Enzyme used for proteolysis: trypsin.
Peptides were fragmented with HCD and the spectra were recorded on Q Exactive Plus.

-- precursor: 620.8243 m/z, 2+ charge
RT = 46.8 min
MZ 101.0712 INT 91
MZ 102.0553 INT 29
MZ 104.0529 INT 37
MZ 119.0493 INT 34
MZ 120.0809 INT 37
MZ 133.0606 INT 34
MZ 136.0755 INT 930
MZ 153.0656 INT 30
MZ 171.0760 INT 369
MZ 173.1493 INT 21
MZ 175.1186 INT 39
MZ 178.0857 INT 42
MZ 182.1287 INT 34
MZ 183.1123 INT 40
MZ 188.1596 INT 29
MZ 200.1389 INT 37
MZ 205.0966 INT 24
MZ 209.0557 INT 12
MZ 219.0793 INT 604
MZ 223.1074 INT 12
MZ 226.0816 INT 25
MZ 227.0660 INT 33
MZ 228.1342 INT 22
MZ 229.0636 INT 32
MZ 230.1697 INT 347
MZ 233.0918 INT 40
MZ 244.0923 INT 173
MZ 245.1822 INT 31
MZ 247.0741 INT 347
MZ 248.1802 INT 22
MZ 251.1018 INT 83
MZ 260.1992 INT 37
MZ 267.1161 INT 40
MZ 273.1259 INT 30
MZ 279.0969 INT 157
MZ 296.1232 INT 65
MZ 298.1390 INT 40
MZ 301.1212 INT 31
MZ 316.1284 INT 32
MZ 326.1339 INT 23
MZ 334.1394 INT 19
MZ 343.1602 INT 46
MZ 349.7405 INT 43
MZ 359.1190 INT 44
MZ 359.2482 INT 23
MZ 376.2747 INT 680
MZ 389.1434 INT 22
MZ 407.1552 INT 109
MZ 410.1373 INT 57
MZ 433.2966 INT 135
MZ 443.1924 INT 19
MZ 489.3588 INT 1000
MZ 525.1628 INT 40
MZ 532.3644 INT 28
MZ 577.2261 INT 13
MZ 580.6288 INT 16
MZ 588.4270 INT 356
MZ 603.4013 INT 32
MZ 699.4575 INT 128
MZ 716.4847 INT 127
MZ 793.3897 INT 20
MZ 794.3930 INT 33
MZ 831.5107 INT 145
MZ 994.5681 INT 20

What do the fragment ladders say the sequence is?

Charge 2+ and m/z 620.8243 put the neutral mass of the precursor at 1239.634 Da.

The y ions, taken from the C-terminus, build up from water plus a proton (19.018):
y1 376.2747: +357.2569 = K(+229.16)
y2 489.3588: +113.0841 = L/I
y3 588.4270: +99.0682 = V
y4 716.4847: +128.0577 = Q
y5 831.5107: +115.0260 = D
y6 994.5681: +163.0574 = Y
Subtracting the last y ion from MH+: 246.07 = maybe D + M; order not shown

b-ion ladder, read starting at the N-terminus, from a single proton (1.007):
b2 247.0741: +246.0668 = maybe D + M; order not shown
b3 410.1373: +163.0632 = Y
b4 525.1628: +115.0255 = D

The steps fix <246.0668>YDQVLK[+229.1629], where a mass stands for residues that they leave open. L stands for leucine or isoleucine, which have the same mass.

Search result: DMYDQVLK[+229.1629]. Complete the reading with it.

246.0668 = DM (calculated 246.067)
Whole peptide: calculated 1239.637 Da, measured 1239.634.

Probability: 0.99
Ion assignments: 376.2747 = y1, 489.3588 = y2, 588.4270 = y3, 716.4847 = y4, 831.5107 = y5, 994.5681 = y6, 247.0741 = b2, 410.1373 = b3, 525.1628 = b4, 359.2482 = y1-NH3, 699.4575 = y4-NH3, 229.0636 = b2-H2O, 219.0793 = a2, 200.1389 = internal QV-CO, 228.1342 = internal QV, 244.0923 = internal DQ, 251.1018 = internal YD-CO, 279.0969 = internal YD, 343.1602 = internal DQV, 407.1552 = internal YDQ, 101.0712 = Q immonium, 104.0529 = M immonium, 136.0755 = Y immonium, 230.1697 = cleaved tag